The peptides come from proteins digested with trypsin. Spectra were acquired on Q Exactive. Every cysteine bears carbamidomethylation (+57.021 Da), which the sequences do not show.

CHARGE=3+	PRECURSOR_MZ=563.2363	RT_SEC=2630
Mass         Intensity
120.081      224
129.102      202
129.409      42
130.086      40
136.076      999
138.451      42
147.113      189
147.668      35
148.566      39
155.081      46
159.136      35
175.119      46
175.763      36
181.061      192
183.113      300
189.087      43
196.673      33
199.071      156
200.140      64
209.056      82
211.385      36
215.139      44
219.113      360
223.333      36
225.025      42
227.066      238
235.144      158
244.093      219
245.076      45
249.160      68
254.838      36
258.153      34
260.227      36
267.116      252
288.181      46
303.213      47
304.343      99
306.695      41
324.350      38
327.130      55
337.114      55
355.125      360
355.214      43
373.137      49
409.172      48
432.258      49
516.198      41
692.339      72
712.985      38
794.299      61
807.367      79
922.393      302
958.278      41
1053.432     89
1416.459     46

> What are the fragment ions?
  129.102 y1-18
  130.086 y1-17
  136.076 imm. Y
  147.113 y1
  227.066 b2-18
  244.093 int. DQ
  245.076 b2
  303.213 y2
  355.125 b3-18
  373.137 b3
  432.258 y3
  692.339 y5
  807.367 y6
  922.393 y7
  1053.432 y8

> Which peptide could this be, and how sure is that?
EDQVYMDDEMERK (0.99)